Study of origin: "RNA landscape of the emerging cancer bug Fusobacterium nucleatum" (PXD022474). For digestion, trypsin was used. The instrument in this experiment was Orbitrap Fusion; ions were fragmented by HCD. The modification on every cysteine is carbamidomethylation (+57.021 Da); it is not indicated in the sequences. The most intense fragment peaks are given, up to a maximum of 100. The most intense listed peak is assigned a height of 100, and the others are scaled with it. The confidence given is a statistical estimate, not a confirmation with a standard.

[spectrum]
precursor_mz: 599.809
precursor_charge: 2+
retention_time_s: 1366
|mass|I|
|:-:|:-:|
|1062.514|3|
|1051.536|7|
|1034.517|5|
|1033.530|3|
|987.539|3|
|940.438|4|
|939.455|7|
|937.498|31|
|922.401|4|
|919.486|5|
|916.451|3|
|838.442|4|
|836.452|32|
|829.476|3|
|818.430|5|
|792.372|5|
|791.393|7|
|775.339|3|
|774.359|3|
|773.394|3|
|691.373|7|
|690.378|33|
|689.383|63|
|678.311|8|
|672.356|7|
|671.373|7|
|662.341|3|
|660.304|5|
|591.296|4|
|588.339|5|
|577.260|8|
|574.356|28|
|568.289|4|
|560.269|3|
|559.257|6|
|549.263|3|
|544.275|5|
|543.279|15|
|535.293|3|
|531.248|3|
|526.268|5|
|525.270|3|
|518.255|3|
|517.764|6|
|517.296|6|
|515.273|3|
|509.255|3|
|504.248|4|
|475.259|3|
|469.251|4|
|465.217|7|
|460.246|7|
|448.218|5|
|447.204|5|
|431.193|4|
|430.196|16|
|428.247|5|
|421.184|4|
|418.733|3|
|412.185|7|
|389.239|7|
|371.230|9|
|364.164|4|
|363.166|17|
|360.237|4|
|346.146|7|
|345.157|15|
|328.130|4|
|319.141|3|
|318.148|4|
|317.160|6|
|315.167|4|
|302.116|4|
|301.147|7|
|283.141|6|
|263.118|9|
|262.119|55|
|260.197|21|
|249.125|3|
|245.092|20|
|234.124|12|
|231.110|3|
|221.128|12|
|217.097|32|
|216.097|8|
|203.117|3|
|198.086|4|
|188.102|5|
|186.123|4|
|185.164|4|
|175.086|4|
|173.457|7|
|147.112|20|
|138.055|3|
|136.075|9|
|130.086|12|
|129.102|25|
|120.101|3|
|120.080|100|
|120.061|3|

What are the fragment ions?
y1 (147.112), y2 (260.197), y3 (389.239), y5 (574.356), y6 (689.383), y7 (836.452), y7^2+ (418.733), y8 (937.498), y8^2+ (469.251), y9 (1051.536), b2 (262.119), b3 (363.166), y1-18 (129.102), y1-17 (130.086), y3-18 (371.230), y6-18 (671.373), y6-17 (672.356), y8-18 (919.486), y8-18^2+ (460.246), y9-18 (1033.530), y9-17 (1034.517), y9-17^2+ (517.764), b2-17 (245.092), b3-18 (345.157), b7-18 (792.372), b8-17 (922.401), a2 (234.124), precursor-17^2+ (591.296), internal GK (186.123), internal NT-28 (188.102), internal NT-18 (198.086), internal NT (216.097), internal TF-28 (221.128), internal TF (249.125), internal GKE (315.167), internal GKEI (428.247), internal N(deam)GKE (430.196), internal FN(deam)GK (448.218), immonium F (120.080)

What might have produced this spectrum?
FNTFN(deam)GKEIK - 0.99

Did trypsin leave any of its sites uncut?
The sequence shows 1: after K7.

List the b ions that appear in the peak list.
b2 and b3.

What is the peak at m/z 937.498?
m/z: 937.498 | Ion: y8 | Description: the last 8 residues (TFNGKEIK), charge 1+